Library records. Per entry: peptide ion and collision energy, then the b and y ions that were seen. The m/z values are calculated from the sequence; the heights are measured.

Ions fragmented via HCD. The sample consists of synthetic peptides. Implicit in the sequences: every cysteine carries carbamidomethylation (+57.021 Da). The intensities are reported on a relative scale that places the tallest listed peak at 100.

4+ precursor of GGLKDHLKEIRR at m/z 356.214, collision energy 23
175.119 1 y1+
222.656 15 y3++
272.180 1 y6+++
304.661 2 b6++
317.866 9 y7+++
351.224 7 y5++
356.209 100 y8+++
398.907 7 y9+++
407.767 7 y6++
436.602 6 y10+++
455.609 2 y11+++
471.256 2 b5+
476.296 1 y7++
489.772 4 b9++
533.809 2 y8++
608.315 1 b6+

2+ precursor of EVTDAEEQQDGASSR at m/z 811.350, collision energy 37
175.119 13 y1+
229.118 23 b2+
262.151 11 y2+
330.166 2 b3+
349.183 23 y3+
420.220 7 y4+
445.193 4 b4+
477.242 100 y5+
516.230 4 b5+
592.269 31 y6+
645.273 2 b6+
720.327 33 y7+
848.386 40 y8+
977.428 49 y9+
1106.471 37 y10+
1177.508 28 y11+
1292.535 20 y12+
1393.583 21 y13+

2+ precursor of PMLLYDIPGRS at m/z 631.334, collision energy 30
106.050 3 y1+
229.101 99 b2+
319.172 3 y3+
342.185 91 b3+
416.225 49 y4+
455.269 21 b4+
529.309 54 y5+
618.332 6 b5+
644.336 46 y6+
733.359 13 b6+
807.400 100 y7+
846.443 3 b7+
920.484 66 y8+
1033.568 66 y9+
1164.608 24 y10+

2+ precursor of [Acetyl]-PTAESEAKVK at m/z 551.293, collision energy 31
147.113 23 y1+
241.118 86 b2+
246.181 20 y2+
312.155 38 b3+
331.198 1 y6++
374.276 14 y3+
395.719 1 y7++
431.237 13 y8++
441.198 18 b4+
445.313 25 y4+
528.230 4 b5+
574.356 16 y5+
657.273 2 b6+
661.388 83 y6+
728.310 4 b7+
790.430 100 y7+
861.468 76 y8+
955.473 11 b9+
962.515 70 y9+

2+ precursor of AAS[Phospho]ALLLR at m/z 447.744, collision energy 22
143.081 53 b2+
175.119 17 y1+
257.689 4 y4++
288.203 32 y2+
310.080 18 b3+
376.707 4 y6++
381.117 5 b4+
401.287 86 y3+
412.225 24 y7++
494.201 10 b5+
514.371 73 y4+
585.408 41 y5+
607.285 3 b6+
752.407 100 y6+
823.444 5 y7+

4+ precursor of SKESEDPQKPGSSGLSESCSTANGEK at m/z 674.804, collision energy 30
147.113 7 y1+
216.134 14 b2+
276.155 2 y2+
333.177 13 y3+
338.643 1 b6++
345.177 7 b3+
353.672 2 y7++
387.169 1 b7++
432.209 2 b4+
433.687 14 y8++
447.220 17 y4+
451.199 1 b8++
477.203 12 y9++
515.246 5 b9++
518.257 31 y5+
538.925 7 b16+++
561.251 10 b5+
585.241 4 y11++
592.283 2 b11++
599.276 2 y18+++
610.950 5 b18+++
619.305 42 y6+
635.799 2 b12++
676.278 62 b6+
679.315 2 b13++
706.337 100 y7+
707.826 42 b14++
764.368 50 b15++
807.884 29 b16++
866.367 49 y8+
872.405 37 b17++
898.410 3 y18++
901.390 16 b8+
915.921 17 b18++
953.399 53 y9+
1029.485 11 b9+
1082.442 9 y10+
1169.474 7 y11+

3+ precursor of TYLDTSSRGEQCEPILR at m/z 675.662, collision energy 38
175.119 100 y1+
265.118 34 b2+
288.203 18 y2+
401.287 4 y3+
498.340 92 y4+
627.382 9 y5+
672.838 3 y11++
716.354 5 y12++
766.878 27 y13++
787.413 19 y6+
824.391 17 y14++
880.933 17 y15++
915.472 20 y7+
1044.514 9 y8+
1101.536 34 y9+

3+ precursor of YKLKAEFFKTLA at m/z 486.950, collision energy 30
203.139 48 y2+
292.166 42 b2+
302.694 5 b5++
304.187 9 y3+
363.713 9 y6++
367.216 15 b6++
405.250 5 b3+
432.282 32 y4+
440.750 6 b7++
527.800 48 y9++
578.332 42 b9++
579.350 45 y5+
628.856 100 b10++
685.398 12 b11++
726.419 34 y6+
733.424 14 b6+
855.461 8 y7+
880.493 18 b7+
926.498 23 y8+
1027.561 9 b8+
1054.593 25 y9+
1155.656 5 b9+

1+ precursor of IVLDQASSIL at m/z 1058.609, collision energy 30
213.160 100 b2+
245.186 4 y2+
326.244 30 b3+
441.271 40 b4+
569.329 39 b5+
618.346 4 y6+
640.366 87 b6+
727.398 12 b7+
814.430 13 b8+
927.515 5 b9+

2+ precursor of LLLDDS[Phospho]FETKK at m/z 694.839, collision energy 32
147.113 29 y1+
227.175 100 b2+
275.208 14 y2+
376.255 18 y3+
505.298 9 y4+
581.755 36 y9++
638.297 17 y10++
819.365 10 y6+
1049.419 33 y8+
1162.503 40 y9+

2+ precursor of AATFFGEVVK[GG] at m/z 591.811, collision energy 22
143.081 10 b2+
244.129 16 b3+
261.156 100 y1+
360.224 43 y2+
391.198 7 b4+
459.293 12 y3+
470.250 2 y7++
520.774 26 y8++
538.266 9 b5+
556.293 3 y9++
588.335 3 y4+
595.287 2 b6+
645.357 28 y5+
724.330 7 b7+
792.425 35 y6+
823.398 15 b8+
922.467 17 b9+
939.493 17 y7+
1040.541 13 y8+